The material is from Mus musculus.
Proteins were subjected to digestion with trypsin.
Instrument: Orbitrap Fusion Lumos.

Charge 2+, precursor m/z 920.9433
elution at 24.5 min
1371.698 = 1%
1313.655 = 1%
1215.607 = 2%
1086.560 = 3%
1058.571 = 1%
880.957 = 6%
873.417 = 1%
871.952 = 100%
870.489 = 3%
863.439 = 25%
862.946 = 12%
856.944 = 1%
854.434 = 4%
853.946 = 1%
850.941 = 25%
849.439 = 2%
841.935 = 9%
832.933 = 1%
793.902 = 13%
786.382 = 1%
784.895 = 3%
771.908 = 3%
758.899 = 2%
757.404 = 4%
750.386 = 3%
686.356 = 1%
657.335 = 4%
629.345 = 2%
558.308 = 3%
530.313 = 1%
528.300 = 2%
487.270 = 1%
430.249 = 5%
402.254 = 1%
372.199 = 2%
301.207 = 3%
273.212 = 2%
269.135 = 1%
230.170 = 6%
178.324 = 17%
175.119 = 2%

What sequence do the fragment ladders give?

The precursor ion (m/z 920.9433, charge 2+) has a neutral mass of 1839.872 Da.

Take a proton (1.007) as the start and read the b series from the N-terminus:
b1 301.207: +300.200 = A with the terminal +229.16
b2 430.249: +129.042 = E
b3 487.270: +57.021 = G
b4 558.308: +71.038 = A
b5 629.345: +71.037 = A
b6 757.404: +128.059 = Q
b7 870.489: +113.085 = L/I
b9 1086.560: +216.071 = a gap (could be D + T, or E + S, in either order)
b10 1215.607: +129.047 = E
b11 1371.698: +156.091 = R
From: last b ion; to: whole peptide (MH+ - H2O); difference: 451.17 = an unassigned stretch

That gives [TMT6plex]-AEGAAQL(216.071 Da)ER(451.17 Da); these steps do not settle the rest. L is written for L/I.

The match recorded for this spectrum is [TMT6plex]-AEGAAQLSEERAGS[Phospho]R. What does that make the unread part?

SE weighs 216.075, for the gap of 216.071.
AGS[Phospho]R weighs 451.158, for the gap of 451.17.
Peptide mass: 1839.868 Da (calculated).

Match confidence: 0.99
Peak assignments:
- 175.12: y1
- 230.17: cleaved tag
- 273.21: a1
- 301.21: b1
- 372.20: y4-H3PO4
- 402.25: a2
- 430.25: b2
- 487.27: b3
- 528.30: y5-H3PO4
- 530.31: a4
- 558.31: b4
- 629.35: b5
- 657.34: y6-H3PO4
- 686.36: b11 2+
- 750.39: b13 2+
- 757.40: b6
- 784.90: b14-H3PO4 2+
- 786.38: y7-H3PO4
- 870.49: b7
- 871.95: parent-H3PO4 2+
- 873.42: y8-H3PO4
- 1058.57: a9
- 1086.56: b9
- 1215.61: b10
- 1313.66: y13-H3PO4
- 1371.70: b11